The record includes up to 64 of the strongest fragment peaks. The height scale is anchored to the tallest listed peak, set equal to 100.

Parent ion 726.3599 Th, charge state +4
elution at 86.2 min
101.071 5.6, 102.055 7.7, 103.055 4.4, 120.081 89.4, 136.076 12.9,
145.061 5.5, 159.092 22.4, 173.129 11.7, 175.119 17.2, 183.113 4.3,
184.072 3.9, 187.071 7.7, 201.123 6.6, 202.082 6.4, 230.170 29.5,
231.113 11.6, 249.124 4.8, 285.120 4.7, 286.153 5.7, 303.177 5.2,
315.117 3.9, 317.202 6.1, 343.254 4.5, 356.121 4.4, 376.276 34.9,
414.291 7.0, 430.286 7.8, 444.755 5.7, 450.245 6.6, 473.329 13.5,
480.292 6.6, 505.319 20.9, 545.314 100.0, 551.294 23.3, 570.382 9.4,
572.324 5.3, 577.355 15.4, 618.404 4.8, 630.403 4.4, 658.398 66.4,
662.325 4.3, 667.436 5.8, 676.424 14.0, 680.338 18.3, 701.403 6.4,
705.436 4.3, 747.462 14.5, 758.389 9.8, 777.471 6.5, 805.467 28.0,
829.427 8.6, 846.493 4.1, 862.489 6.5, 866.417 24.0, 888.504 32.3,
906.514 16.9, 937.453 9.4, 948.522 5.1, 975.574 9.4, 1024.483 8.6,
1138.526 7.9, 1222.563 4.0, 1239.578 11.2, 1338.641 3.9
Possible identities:
1) (+229.16)-SLDIFTVGGSGDGEVTNSAWETFQR	99%
Modifications: a TMT 6/10/11-plex tag on the N-terminus
Share of listed intensity explained: 72%
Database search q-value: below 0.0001
Precursor neutral mass: 2901.410 Da
Order not fixed by the main ion series: V7-E14
Peak labels: 101.071 [imm(Q)], 102.055 [imm(E)], 120.081 [imm(F)], 145.061 [int(GS)], 159.092 [imm(W)], 173.129 [int(TV-CO)], 175.119 [y1], 183.113 [int(TV-H2O)], 184.072 [int(NS-H2O)], 187.071 [int(GE)], 201.123 [int(TV)], 202.082 [int(NS)], 230.170 [whole tag], 231.113 [int(FT-H2O)], 249.124 [int(FT)], 286.153 [y2-NH3], 303.177 [y2], 317.202 [b1], 430.286 [b2], 450.245 [y3], 545.314 [b3], 551.294 [y4], 630.403 [a4], 658.398 [b4], 662.325 [y5-H2O], 680.338 [y5], 777.471 [a5], 805.467 [b5], 866.417 [y6], 888.504 [b6-H2O], 906.514 [b6], 937.453 [y7], 1024.483 [y8], 1138.526 [y9], 1239.578 [y10], 1338.641 [y11]

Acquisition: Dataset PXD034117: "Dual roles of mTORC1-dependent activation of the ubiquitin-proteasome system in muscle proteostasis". The material is from Mus musculus. Recorded for this sample: material: skeletal muscle. The sample was digested using trypsin. Source instrument: Q Exactive HF.